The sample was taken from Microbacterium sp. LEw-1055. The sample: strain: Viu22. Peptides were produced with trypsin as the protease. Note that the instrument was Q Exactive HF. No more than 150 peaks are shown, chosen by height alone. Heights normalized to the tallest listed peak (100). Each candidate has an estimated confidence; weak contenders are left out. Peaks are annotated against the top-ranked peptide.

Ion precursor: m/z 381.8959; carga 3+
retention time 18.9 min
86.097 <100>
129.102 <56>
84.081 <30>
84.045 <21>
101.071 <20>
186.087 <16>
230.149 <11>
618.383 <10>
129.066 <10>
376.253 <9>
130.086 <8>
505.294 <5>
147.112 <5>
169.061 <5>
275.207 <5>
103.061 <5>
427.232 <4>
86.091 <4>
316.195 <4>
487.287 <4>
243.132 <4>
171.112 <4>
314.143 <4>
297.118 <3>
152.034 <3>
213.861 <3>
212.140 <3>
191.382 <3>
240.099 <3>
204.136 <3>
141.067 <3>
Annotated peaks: y1 (147.112), y2 (275.207), y3 (376.253), y4 (505.294), y5 (618.383), y8(2+) (487.287), b2 (171.112), b4 (427.232), y1-H2O (129.102), y1-NH3 (130.086), int(GQ) (186.087), int(TK-H2O) (212.140), int(TK) (230.149), int(LE) (243.132), int(GQQ) (314.143), Imm-E-H2O (84.045), Imm-K-NH3 (84.081), Imm-L/I (86.097), Imm-Q (101.071)
Candidates, best first:
1. LGQQVLETKK, probability 99%
Formula: C50H90N14O16
Calculated mass: 1142.6659 Da
Intensity explained: 87%
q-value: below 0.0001
Observed mass: 1142.666 Da